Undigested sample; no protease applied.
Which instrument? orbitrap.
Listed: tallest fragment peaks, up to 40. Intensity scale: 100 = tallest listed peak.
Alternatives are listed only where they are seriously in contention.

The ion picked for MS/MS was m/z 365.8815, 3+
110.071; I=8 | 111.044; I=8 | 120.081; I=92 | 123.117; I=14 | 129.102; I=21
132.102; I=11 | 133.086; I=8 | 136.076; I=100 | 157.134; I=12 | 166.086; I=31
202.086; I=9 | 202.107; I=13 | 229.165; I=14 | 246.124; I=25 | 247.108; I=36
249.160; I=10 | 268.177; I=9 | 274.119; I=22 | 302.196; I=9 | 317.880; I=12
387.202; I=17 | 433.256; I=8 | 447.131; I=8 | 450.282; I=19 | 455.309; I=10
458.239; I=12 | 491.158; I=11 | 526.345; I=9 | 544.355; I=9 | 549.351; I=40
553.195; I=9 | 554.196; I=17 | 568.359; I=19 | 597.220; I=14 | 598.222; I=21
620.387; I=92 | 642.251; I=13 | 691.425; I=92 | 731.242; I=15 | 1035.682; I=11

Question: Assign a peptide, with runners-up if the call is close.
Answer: QYLAAVRKF - near certain, 99%

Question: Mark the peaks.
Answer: 120.081 [imm F], 136.076 [imm Y], 166.086 [y1], 274.119 [b2-H2O], 387.202 [b3-H2O], 433.256 [y3-NH3], 450.282 [y3], 455.309 [internal AVRK], 458.239 [b4-H2O], 549.351 [y4], 620.387 [y5], 691.425 [y6]

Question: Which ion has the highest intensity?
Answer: m/z 136.076 is identified as imm Y, representing the immonium ion of tyrosine.

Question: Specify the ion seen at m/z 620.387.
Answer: m/z 620.387 corresponds to y5, i.e. the last 5 residues (AVRKF), charge 1+.

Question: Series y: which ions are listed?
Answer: y1, y3, y4, y5 and y6.

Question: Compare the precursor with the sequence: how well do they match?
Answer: The calculated m/z is 365.8818, so the error is -0.9 ppm.